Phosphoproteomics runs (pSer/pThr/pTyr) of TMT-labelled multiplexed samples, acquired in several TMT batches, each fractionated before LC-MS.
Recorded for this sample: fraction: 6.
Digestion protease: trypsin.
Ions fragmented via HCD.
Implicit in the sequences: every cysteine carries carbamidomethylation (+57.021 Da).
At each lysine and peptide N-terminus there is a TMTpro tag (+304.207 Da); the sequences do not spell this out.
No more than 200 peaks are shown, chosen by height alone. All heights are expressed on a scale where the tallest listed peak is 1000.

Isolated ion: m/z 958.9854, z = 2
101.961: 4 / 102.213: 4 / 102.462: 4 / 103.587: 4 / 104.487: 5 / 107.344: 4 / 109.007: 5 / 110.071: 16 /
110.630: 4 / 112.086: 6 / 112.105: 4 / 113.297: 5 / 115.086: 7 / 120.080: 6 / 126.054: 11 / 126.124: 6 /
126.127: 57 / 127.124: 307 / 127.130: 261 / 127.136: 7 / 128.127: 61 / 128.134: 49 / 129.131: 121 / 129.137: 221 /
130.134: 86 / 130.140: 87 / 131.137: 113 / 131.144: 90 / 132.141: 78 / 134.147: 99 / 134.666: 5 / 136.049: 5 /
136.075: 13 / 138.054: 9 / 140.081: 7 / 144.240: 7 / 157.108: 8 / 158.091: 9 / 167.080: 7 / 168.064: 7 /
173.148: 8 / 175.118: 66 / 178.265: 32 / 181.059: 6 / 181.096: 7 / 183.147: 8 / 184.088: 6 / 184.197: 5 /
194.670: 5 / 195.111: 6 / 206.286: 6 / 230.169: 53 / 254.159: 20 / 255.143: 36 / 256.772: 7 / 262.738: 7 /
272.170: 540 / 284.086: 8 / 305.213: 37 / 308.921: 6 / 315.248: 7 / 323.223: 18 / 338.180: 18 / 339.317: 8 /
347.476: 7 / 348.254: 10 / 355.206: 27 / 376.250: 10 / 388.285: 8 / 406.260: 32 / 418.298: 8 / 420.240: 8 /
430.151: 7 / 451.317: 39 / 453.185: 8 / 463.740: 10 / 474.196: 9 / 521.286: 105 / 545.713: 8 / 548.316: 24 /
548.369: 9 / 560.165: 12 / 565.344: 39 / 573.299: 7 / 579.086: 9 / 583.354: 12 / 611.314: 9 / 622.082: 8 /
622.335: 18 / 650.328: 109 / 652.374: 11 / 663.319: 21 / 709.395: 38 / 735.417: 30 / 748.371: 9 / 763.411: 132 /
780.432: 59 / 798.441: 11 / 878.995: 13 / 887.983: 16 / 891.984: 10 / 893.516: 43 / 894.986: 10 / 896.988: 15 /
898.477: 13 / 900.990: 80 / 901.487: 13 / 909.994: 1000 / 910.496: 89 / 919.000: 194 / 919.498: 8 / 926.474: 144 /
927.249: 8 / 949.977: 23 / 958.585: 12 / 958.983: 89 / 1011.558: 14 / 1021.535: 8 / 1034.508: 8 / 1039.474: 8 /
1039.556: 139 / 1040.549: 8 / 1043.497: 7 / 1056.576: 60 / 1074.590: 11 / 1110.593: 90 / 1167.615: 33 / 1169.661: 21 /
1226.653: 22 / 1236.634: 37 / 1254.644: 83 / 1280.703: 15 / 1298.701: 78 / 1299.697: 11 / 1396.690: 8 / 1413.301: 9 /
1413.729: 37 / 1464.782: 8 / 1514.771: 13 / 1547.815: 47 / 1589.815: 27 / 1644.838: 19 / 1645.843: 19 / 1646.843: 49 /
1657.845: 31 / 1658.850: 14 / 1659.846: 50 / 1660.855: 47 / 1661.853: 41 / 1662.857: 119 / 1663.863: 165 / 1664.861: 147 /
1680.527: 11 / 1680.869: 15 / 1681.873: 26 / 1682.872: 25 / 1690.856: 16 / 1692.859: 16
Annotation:
mz,ion
175.118,y1
272.170,y2
453.185,y3
663.319,y5
1396.690,y12
406.260,b1
521.286,b2
650.328,b3
763.411,b4
926.474,b5
1039.556,b6
1110.593,b7
1167.615,b8
1254.644,b9
1464.782,b11
157.108,y1-18
158.091,y1-17
254.159,y2-18
255.143,y2-17
355.206,y3-98
565.344,y5-98
652.374,y6-98
709.395,y7-98
780.432,y8-98
893.516,y9-98
1056.576,y10-98
1169.661,y11-98
1298.701,y12-98
1413.729,y13-98
1236.634,b9-18
1547.815,b12-98
622.335,a3
735.417,a4
898.477,a5
1011.558,a6
1226.653,a9
909.994,p-98(2+)
949.977,p-18(2+)
958.983,p(2+)
112.086,imm R-17
136.075,imm Y
305.213,tag ion
126.124,reporter
126.127,reporter
127.124,reporter
127.130,reporter
127.136,reporter
128.127,reporter
128.134,reporter
129.131,reporter
129.137,reporter
130.134,reporter
130.140,reporter
131.137,reporter
131.144,reporter
132.141,reporter
134.147,reporter
910.496,p-98(2+) iso1
1299.697,y12-98 iso1
Candidate: TDEIYIAGSPLT(ph)PR (confidence 0.99)
Modified residues: phosphorylation on T12; Calculated monoisotopic mass: 1915.9617 Da; Mass error: -2.8 ppm; Intensity explained: 73%; Backbone bonds with an ion: 12 of 13; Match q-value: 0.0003